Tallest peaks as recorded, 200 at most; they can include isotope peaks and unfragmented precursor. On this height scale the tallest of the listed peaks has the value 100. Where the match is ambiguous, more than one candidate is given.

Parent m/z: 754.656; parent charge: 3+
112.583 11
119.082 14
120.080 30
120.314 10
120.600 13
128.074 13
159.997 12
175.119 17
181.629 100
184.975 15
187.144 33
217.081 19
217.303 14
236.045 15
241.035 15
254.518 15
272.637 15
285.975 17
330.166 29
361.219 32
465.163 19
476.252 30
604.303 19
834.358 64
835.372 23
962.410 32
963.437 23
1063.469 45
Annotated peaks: {"175.119": "y1+", "361.219": "y3+", "476.252": "y4+", "604.303": "y5+", "834.358": "y7+", "962.410": "y8+", "1063.469": "y9+", "217.081": "b2+", "330.166": "b3+", "120.080": "imm(F)"}
ID: TDIMSM(ox)FEDLTQDDQDSVR
ID confidence: low, 60%
Close rivals: TDIM(ox)SMFEDLTQDDQDSVR - low, 40%
The doubt is over which residue is modified.

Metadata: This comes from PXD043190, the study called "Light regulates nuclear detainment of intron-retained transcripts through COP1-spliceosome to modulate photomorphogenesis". Sample: Arabidopsis thaliana. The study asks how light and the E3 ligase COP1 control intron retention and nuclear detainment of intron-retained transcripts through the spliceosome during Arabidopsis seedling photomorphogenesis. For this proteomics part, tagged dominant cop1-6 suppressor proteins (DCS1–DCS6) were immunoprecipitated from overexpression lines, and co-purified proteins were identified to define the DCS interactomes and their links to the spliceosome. The sample: genotype: DCS2 overexpression (YFP tag); treatment: immunoprecipitation bait DCS2 (YFP tag). The proteins had been digested by trypsin. The measurements used Orbitrap Fusion as the mass spectrometer and HCD for fragmentation.